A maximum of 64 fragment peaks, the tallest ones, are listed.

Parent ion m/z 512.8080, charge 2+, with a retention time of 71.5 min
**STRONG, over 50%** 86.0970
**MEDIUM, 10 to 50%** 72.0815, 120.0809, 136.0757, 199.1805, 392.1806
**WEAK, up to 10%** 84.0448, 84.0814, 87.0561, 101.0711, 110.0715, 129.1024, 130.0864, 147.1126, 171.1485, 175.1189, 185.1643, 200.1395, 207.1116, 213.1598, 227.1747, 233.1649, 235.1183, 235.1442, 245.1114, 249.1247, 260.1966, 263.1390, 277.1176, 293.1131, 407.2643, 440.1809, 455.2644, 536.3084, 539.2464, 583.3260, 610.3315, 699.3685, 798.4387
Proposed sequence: LLVYEFIK
Confidence: likely
Runners-up: ILVYEFIK (long shot)
Marked peaks (best match):
  147.1126 y1
  260.1966 y2
  407.2643 y3
  536.3084 y4
  699.3685 y5
  798.4387 y6
  227.1747 b2
  129.1024 y1-H2O
  130.0864 y1-NH3
  199.1805 a2
  185.1643 int LV-CO
  213.1598 int LV
  235.1442 int VY-CO
  249.1247 int EF-CO
  263.1390 int VY
  277.1176 int EF
  293.1131 int YE
  392.1806 int VYE
  440.1809 int YEF
  539.2464 int VYEF
  72.0815 imm V
  84.0448 imm E-H2O
  84.0814 imm K-NH3
  86.0970 imm L/I
  120.0809 imm F
  136.0757 imm Y

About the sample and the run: Sample: Arabidopsis thaliana. The sample: strain: Col-0; material: roots; treatment: naphthyl acetic acid; dose: 5 µM; time: 3 days after treatment (17 days growth); medium: 0.3x Murashige and Skoog, 1% sucrose, liquid; extract: anti-GFP co-immunoprecipitation of crosslinked microsomes. Proteins were proteolysed with trypsin. Spectra from Q Exactive.